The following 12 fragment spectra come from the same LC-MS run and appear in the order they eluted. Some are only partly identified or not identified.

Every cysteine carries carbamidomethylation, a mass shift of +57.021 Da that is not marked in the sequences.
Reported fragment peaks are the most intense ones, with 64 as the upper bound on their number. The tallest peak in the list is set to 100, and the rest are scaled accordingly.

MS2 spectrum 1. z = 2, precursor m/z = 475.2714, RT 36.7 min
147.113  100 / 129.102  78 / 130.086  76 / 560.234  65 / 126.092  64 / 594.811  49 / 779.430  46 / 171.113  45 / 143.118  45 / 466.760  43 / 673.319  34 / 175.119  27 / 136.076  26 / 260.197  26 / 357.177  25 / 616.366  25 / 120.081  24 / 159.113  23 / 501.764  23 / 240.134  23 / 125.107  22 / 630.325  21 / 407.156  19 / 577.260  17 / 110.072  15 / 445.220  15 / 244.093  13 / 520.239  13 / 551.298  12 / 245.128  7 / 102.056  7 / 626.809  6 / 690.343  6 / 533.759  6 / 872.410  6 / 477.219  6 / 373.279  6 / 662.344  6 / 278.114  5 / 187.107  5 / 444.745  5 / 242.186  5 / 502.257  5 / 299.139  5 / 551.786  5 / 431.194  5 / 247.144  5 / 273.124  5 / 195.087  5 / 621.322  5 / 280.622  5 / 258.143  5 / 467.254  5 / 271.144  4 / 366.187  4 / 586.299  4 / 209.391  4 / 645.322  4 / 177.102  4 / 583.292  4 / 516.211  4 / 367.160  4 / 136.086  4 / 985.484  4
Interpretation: (ac)-KYNELLK
Reliability: 0.90
Alternatives: none
Marked peaks: 147.113 y1+ | 260.197 y2+ | 373.279 y3+ | 616.366 y5+ | 779.430 y6+ | 171.113 b1+ | 577.260 b4+ | 690.343 b5+ | 129.102 y1-H2O+ | 130.086 y1-NH3+ | 242.186 y2-H2O+ | 431.194 b3-NH3+ | 560.234 b4-NH3+ | 280.622 b4-NH3++ | 673.319 b5-NH3+ | 143.118 a1+ | 466.760 parent-NH3++ | 244.093 int. NE | 278.114 int. YN | 357.177 int. NEL | 407.156 int. YNE | 520.239 int. YNEL | 102.056 immonium E | 136.076 immonium Y

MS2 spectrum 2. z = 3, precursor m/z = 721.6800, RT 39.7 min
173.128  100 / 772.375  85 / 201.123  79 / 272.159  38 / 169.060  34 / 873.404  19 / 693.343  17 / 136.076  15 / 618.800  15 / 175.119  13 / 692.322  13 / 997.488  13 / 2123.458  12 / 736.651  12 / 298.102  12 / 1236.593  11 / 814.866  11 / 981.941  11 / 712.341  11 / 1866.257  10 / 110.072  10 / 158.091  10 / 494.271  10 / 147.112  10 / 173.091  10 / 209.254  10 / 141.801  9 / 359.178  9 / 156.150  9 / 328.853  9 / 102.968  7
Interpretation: SIAVYYDNPHMVPPDKCR at M+1
Reliability: 0.85
Alternatives: none
Marked peaks: 175.119 y1+ | 772.375 y6+ | 1236.593 y10+ | 618.800 y10++ | 814.866 y13++ | 201.123 b2+ | 272.159 b3+ | 158.091 y1-NH3+ | 173.128 a2+ | 110.072 immonium H | 136.076 immonium Y

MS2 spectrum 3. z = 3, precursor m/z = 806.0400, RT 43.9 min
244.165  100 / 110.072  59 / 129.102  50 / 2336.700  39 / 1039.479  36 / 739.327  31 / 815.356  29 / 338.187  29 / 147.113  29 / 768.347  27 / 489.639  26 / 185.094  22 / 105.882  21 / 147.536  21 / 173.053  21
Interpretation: ISHGFSMRPDLCAQDNPMNPK at M+1
Reliability: 0.60
Alternatives: none
Marked peaks: 147.113 y1+ | 244.165 y2+ | 815.356 y7+ | 1039.479 y18++ | 338.187 b3+ | 129.102 y1-H2O+ | 110.072 immonium H

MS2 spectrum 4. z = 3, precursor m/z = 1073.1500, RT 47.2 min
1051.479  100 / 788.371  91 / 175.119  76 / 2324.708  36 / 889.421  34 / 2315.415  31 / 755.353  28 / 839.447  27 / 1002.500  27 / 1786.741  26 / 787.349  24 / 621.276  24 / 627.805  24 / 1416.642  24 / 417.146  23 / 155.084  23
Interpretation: ESDRPVAVTMCIGPEGDM(ox)HDITPGECAVR at M+2
Reliability: 0.80
Alternatives: ESDRPVAVTM(ox)CIGPEGDMHDITPGECAVR at M+2 0.10
Positional isomers that this scan does not fully resolve.
Marked peaks for the first candidate: 175.119 y1+ | 788.371 y7+ | 889.421 y8+ | 1002.500 y9+ | 627.805 y11++ | 787.349 y14++ | 1416.642 b13+

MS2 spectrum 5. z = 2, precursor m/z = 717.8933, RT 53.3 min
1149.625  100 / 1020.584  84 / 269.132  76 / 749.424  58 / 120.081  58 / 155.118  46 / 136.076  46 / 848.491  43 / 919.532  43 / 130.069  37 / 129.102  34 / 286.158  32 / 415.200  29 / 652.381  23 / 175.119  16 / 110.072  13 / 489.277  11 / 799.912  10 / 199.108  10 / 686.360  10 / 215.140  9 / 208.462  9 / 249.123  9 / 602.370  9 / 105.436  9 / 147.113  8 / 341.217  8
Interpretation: (+26)-MKETAVFINISR
Reliability: 0.80
Alternatives: none
Marked peaks: 175.119 y1+ | 489.277 y4+ | 749.424 y6+ | 848.491 y7+ | 919.532 y8+ | 1020.584 y9+ | 1149.625 y10+ | 286.158 b2+ | 415.200 b3+ | 686.360 b6+ | 269.132 b2-NH3+ | 130.069 a1+ | 341.217 int. INI | 120.081 immonium F

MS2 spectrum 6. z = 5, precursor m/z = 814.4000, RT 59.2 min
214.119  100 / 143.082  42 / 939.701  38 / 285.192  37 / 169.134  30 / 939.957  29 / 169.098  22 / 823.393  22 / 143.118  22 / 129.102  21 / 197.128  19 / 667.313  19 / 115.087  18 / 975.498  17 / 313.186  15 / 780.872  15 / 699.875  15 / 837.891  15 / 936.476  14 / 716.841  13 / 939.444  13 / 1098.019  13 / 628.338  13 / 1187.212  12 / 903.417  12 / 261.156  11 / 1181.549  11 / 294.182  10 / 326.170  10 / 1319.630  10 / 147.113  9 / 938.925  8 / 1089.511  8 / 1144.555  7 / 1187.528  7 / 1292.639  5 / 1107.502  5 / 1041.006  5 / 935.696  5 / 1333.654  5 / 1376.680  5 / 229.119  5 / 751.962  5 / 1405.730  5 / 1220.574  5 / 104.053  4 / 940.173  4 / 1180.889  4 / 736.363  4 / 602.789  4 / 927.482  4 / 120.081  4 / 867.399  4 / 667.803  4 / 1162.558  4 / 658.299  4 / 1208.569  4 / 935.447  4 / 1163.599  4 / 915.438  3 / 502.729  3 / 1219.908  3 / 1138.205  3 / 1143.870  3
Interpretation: AAAVPVEFQEHHLSEVQNMASEEKLEQVLSSMKENK at M+1
Reliability: 0.40
Alternatives: AAAVPVEFQEHHLSEVQN(deam)MASEEKLEQVLSSMKENK 0.25; AAAVPVEFQEHHLSEVQ(deam)NMASEEKLEQVLSSMKENK 0.10; AAAVPVEFQ(deam)EHHLSEVQNMASEEKLEQVLSSMKENK 0.10
Marked peaks for the first candidate: 147.113 y1+ | 261.156 y2+ | 736.363 y6+ | 823.393 y7+ | 936.476 y8+ | 1163.599 y10+ | 1292.639 y11+ | 1405.730 y12+ | 939.957 y16++ | 975.498 y17++ | 1041.006 y18++ | 1098.019 y19++ | 1319.630 y23++ | 1143.870 y29+++ | 1219.908 y31+++ | 143.082 b2+ | 214.119 b3+ | 313.186 b4+ | 129.102 y1-H2O+ | 1089.511 y19-NH3++ | 1162.558 b11-NH3+ | 115.087 a2+ | 285.192 a4+ | 169.134 int. VP-CO | 197.128 int. VP | 229.119 int. VE | 326.170 int. PVE | 104.053 immonium M | 120.081 immonium F

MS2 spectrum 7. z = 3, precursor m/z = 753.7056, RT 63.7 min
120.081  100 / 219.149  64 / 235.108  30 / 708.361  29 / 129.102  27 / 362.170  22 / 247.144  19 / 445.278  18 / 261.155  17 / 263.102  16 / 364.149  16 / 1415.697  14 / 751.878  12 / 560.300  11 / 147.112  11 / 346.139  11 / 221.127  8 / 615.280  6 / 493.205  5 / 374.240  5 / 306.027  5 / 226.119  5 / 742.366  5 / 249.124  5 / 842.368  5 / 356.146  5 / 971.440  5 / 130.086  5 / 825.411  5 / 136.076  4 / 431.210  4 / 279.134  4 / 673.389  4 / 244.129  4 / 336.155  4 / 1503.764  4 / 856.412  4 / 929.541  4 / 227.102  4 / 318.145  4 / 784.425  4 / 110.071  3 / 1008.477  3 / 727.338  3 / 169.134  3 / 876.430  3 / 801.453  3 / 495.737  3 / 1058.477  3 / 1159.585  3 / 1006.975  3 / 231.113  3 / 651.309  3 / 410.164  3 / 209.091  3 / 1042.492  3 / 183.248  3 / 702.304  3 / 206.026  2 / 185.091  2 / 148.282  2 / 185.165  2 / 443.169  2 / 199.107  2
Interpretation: VFDFTFSPEEMKQLN(deam)ALNK
Reliability: 0.99
Alternatives: none
Marked peaks: 147.112 y1+ | 261.155 y2+ | 374.240 y3+ | 445.278 y4+ | 560.300 y5+ | 673.389 y6+ | 801.453 y7+ | 929.541 y8+ | 708.361 y12++ | 751.878 y13++ | 825.411 y14++ | 1006.975 y17++ | 247.144 b2+ | 362.170 b3+ | 129.102 y1-H2O+ | 130.086 y1-NH3+ | 244.129 y2-NH3+ | 784.425 y7-NH3+ | 219.149 a2+ | 185.091 int. SP | 199.107 int. PE-CO | 209.091 int. PE-H2O | 221.127 int. FT-CO | 227.102 int. PE | 231.113 int. FT-H2O | 235.108 int. FS | 249.124 int. FT | 263.102 int. FD | 318.145 int. TFS-H2O | 336.155 int. TFS | 346.139 int. DFT-H2O | 356.146 int. PEE | 364.149 int. DFT | 615.280 int. PEEMK | 120.081 immonium F

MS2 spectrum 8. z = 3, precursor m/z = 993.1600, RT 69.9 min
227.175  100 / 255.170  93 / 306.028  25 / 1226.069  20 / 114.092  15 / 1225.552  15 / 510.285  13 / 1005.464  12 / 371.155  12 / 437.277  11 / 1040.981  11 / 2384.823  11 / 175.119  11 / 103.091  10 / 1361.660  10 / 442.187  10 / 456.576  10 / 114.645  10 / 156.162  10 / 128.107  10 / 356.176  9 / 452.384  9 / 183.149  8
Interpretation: LLALNPDAVELFKKANAM(ox)LDEDEDER at M+2
Reliability: 0.40
Alternatives: LLALN(deam)PDAVELFKKANAM(ox)LDEDEDER at M+1 0.15
The extra dalton could be deamidation or an isotope peak.
Marked peaks for the first candidate: 175.119 y1+ | 1226.069 y21++ | 227.175 b2+

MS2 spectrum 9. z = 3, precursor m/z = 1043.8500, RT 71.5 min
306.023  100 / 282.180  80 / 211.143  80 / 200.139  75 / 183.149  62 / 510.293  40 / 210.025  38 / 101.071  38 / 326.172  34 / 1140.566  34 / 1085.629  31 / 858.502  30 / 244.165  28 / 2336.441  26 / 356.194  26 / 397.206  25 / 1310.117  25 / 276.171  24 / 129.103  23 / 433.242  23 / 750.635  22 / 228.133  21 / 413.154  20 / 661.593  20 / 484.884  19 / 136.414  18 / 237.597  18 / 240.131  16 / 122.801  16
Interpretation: none found

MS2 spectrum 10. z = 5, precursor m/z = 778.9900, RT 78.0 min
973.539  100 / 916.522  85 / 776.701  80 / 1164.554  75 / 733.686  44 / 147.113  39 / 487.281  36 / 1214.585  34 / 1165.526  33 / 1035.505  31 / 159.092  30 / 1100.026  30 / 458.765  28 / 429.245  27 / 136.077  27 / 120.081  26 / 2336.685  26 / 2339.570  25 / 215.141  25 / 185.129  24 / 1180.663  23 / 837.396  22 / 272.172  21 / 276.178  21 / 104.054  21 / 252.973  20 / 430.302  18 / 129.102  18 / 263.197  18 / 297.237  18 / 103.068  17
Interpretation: IASKYDHQAEEDLRNWIEEVTGMSIGPNFQLGLK at M+2
Reliability: 0.60
Alternatives: none
Marked peaks: 147.113 y1+ | 430.302 y4+ | 916.522 y8+ | 458.765 y8++ | 973.539 y9+ | 487.281 y9++ | 185.129 b2+ | 1035.505 b17++ | 1100.026 b18++ | 733.686 b18+++ | 1164.554 b19++ | 776.701 b19+++ | 129.102 y1-H2O+ | 104.054 immonium M | 120.081 immonium F | 136.077 immonium Y | 159.092 immonium W

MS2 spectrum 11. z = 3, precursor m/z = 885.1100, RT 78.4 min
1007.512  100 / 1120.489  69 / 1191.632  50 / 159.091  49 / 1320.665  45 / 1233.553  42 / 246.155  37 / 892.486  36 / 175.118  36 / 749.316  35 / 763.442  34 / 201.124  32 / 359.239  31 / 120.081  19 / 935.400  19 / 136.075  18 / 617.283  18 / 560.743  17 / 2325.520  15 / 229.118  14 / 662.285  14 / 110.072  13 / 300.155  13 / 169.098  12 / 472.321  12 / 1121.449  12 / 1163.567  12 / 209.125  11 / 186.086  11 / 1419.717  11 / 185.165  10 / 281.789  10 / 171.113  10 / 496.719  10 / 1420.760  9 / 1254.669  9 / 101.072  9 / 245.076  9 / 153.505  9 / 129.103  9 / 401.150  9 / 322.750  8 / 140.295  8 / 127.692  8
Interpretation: RGADFDSWGQLVEAIDEYQILAR at M+1
Reliability: 0.99
Alternatives: none
Marked peaks: 175.118 y1+ | 246.155 y2+ | 359.239 y3+ | 472.321 y4+ | 763.442 y6+ | 892.486 y7+ | 1007.512 y8+ | 1191.632 y10+ | 1320.665 y11+ | 662.285 b6+ | 749.316 b7+ | 935.400 b8+ | 496.719 b9++ | 1120.489 b10+ | 560.743 b10++ | 1233.553 b11+ | 617.283 b11++ | 186.086 int. GQ | 201.124 int. VE-CO | 229.118 int. VE | 245.076 int. DE | 300.155 int. VEA | 101.072 immonium Q | 120.081 immonium F | 136.075 immonium Y | 159.091 immonium W

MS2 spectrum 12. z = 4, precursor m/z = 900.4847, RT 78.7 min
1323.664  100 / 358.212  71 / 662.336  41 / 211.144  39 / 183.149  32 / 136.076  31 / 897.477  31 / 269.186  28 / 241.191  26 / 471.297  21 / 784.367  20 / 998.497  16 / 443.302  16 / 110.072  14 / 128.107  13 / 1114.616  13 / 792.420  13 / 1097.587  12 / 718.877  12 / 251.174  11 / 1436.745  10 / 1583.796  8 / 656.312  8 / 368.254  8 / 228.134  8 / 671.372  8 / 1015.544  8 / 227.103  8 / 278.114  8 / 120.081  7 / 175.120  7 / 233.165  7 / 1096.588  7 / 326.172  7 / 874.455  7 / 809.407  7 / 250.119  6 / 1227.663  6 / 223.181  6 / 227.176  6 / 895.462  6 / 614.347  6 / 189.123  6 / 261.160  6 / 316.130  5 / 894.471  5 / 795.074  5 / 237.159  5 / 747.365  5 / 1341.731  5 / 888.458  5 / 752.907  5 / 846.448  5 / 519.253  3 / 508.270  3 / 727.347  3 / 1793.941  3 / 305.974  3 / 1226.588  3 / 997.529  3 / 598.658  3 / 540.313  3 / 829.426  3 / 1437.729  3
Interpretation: (ac)-LLVQDKFEVLNYTSIPIFLPEVTIGAHQTDR
Reliability: 0.90
Alternatives: none
Marked peaks: 175.120 y1+ | 519.253 y4+ | 656.312 y5+ | 727.347 y6+ | 784.367 y7+ | 998.497 y9+ | 1097.587 y10+ | 1323.664 y12+ | 662.336 y12++ | 1436.745 y13+ | 718.877 y13++ | 1583.796 y14+ | 792.420 y14++ | 1793.941 y16+ | 897.477 y16++ | 598.658 y16+++ | 997.529 y18++ | 269.186 b2+ | 368.254 b3+ | 1015.544 b8+ | 508.270 b8++ | 1114.616 b9+ | 614.347 b10++ | 1341.731 b11+ | 671.372 b11++ | 752.907 b12++ | 251.174 b2-H2O+ | 1096.588 b9-H2O+ | 894.471 b15-H2O++ | 128.107 a1+ | 241.191 a2+ | 183.149 int. IP-CO | 211.144 int. IP | 227.103 int. PE | 228.134 int. VQ | 233.165 int. IF-CO | 250.119 int. NY-CO | 261.160 int. IF | 278.114 int. NY | 326.172 int. PEV | 358.212 int. PIF | 471.297 int. IPIF | 110.072 immonium H | 120.081 immonium F | 136.076 immonium Y

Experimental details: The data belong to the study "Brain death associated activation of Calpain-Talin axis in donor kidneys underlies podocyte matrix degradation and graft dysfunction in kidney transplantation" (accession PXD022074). This one is from Homo sapiens. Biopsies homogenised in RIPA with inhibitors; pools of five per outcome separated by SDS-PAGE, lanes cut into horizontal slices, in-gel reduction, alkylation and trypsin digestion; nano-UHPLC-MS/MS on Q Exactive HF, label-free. Recorded for this sample: run type: fraction series; material: kidney cortex biopsy, pooled; fraction: gel slice 16. The enzyme used for digestion was trypsin. Instrument for these spectra: Q Exactive HF.